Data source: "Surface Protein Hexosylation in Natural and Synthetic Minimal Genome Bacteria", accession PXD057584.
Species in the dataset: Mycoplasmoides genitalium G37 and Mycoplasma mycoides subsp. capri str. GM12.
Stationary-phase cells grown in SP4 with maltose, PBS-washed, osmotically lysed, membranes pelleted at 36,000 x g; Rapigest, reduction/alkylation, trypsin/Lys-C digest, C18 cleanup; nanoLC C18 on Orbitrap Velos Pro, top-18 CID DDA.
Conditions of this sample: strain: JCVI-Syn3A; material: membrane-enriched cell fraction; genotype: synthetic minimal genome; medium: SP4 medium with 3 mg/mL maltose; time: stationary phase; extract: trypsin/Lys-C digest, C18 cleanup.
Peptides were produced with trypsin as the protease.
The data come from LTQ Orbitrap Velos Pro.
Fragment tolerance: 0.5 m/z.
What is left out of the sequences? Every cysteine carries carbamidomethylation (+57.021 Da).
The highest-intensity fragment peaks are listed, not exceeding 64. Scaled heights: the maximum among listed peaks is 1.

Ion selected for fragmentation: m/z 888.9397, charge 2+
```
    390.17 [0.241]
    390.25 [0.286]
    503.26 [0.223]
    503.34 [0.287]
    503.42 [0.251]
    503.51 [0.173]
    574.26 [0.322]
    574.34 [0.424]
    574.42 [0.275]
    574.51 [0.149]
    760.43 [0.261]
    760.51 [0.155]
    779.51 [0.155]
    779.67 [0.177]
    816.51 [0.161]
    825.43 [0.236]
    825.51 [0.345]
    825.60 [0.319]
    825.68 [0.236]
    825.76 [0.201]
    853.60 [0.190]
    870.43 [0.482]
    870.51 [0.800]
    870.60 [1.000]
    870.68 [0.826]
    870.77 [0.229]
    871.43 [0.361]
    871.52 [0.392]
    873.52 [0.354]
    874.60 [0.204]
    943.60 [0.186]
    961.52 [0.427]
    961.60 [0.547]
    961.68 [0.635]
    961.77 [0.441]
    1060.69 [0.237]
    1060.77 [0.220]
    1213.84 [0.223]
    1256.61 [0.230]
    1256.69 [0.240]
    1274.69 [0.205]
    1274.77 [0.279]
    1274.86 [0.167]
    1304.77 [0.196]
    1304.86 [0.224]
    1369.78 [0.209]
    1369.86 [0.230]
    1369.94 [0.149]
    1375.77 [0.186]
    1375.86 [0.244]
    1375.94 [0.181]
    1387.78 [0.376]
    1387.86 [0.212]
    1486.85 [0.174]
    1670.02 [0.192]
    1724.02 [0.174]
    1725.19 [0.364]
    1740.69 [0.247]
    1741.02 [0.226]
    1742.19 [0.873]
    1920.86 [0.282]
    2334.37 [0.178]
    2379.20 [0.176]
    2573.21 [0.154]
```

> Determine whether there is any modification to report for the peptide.
No reportable modification.

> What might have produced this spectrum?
{"TTAQADEVSNSVALTNR": "99%"}

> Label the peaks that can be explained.
y3 = 390.25 | y4 = 503.34 | y5 = 574.34 | y7 = 760.43 | b8 = 816.51 | y9-H2O = 943.60 | y9 = 961.68 | y10 = 1060.69 | b13-H2O = 1256.69 | b13 = 1274.77 | y12 = 1304.86 | b14-H2O = 1369.86 | y13 = 1375.86 | b14 = 1387.78 | y14-NH3 = 1486.85

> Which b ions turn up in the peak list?
b8, b13 and b14.